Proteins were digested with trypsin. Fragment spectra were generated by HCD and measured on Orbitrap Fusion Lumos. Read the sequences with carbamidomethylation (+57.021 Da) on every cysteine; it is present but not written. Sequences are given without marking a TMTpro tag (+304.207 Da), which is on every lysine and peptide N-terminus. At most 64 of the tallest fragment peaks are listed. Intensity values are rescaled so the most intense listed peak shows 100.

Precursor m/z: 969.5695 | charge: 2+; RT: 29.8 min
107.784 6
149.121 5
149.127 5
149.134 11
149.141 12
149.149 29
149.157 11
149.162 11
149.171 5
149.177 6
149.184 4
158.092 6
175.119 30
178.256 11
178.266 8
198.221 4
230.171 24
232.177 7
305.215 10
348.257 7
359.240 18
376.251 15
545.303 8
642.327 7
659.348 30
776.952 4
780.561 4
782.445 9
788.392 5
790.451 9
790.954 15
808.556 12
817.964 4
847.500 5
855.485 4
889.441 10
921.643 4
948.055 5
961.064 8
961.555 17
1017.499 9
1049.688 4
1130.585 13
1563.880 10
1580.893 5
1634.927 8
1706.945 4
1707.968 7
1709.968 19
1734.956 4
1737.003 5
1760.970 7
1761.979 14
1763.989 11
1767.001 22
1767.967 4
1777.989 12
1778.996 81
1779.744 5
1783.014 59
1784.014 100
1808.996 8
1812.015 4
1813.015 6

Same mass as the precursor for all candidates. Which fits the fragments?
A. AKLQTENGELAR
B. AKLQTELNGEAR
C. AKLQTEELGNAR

Best fit: A
The matched b and y ions number 13 for A, 11 for B and 11 for C.

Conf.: very high
Peaks accounted for: y1-NH3 158.092 | y1 175.119 | intact tag 305.215 | a1 348.257 | y3 359.240 | b1 376.251 | y5 545.303 | y6-NH3 642.327 | y6 659.348 | a2 780.561 | y7 788.392 | b9++ 790.451 | b9++ isotope 790.954 | b2 808.556 | y8 889.441 | b3 921.643 | precursor-NH3++ 961.064 | y9 1017.499 | b4 1049.688 | y10 1130.585